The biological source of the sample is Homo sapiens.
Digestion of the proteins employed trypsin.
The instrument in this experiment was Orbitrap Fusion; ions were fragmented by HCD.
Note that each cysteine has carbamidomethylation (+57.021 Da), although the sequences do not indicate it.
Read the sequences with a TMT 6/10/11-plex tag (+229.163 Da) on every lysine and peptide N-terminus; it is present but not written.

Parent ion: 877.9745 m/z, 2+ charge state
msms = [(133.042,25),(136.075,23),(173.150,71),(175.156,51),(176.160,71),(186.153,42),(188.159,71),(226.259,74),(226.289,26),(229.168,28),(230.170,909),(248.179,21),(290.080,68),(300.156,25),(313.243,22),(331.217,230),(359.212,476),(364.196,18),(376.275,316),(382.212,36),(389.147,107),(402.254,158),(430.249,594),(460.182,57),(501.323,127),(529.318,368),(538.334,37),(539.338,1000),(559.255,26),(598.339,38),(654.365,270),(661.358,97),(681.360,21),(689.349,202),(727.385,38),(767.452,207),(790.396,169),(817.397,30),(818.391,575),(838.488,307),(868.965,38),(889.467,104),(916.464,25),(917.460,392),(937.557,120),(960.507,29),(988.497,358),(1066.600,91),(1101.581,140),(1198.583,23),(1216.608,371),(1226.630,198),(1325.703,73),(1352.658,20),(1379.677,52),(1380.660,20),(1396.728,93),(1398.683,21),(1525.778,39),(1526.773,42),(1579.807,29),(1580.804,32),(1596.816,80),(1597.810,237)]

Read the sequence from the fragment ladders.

Neutral mass 1753.934 Da (precursor m/z 877.9745, 2+).

y ladder as read from the C-terminus, with water plus a proton (19.018) as the base:
y1 376.275: +357.257 = K(+229.16)
y2 539.338: +163.063 = Y
y3 654.365: +115.027 = D
y4 767.452: +113.087 = L/I
y5 838.488: +71.036 = A
y6 937.557: +99.069 = V
y7 1066.600: +129.043 = E
y8 1226.630: +160.030 = C(+57.02)
y9 1325.703: +99.073 = V
y10 1396.728: +71.025 = A
Delta (MH+ - last y): 358.21 = E with the terminal +229.16

b series, read from the N-terminus, starting from a proton (1.007):
b1 359.212: +358.205 = E with the terminal +229.16
b2 430.249: +71.037 = A
b3 529.318: +99.069 = V
b4 689.349: +160.031 = C(+57.02)
b5 818.391: +129.042 = E
b6 917.460: +99.069 = V
b7 988.497: +71.037 = A
b8 1101.581: +113.084 = L/I
b9 1216.608: +115.027 = D
b10 1379.677: +163.069 = Y
From the final b ion to the whole peptide (MH+ minus water): 357.25 = K(+229.16)

The matched peptide reads EAVCEVALDYK and has a calculated mass of 1753.933 Da. The steps do not tell L from I, so the letters chosen there are not shown by the ladders.

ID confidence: high, 99%
Fragment assignments: 133.042 [immonium C(cam)], 136.075 [immonium Y], 230.170 [tag ion], 290.080 [int CE], 300.156 [int EVA], 331.217 [a1], 359.212 [b1], 376.275 [y1], 389.147 [int VCE], 402.254 [a2], 430.249 [b2], 460.182 [int AVCE], 501.323 [a3], 529.318 [b3], 539.338 [y2], 654.365 [y3], 661.358 [a4], 689.349 [b4], 767.452 [y4], 790.396 [a5], 818.391 [b5], 838.488 [y5], 868.965 [parent-H2O²⁺], 889.467 [a6], 917.460 [b6], 937.557 [y6], 960.507 [a7], 988.497 [b7], 1066.600 [y7], 1101.581 [b8], 1216.608 [b9], 1226.630 [y8], 1325.703 [y9], 1379.677 [b10], 1396.728 [y10]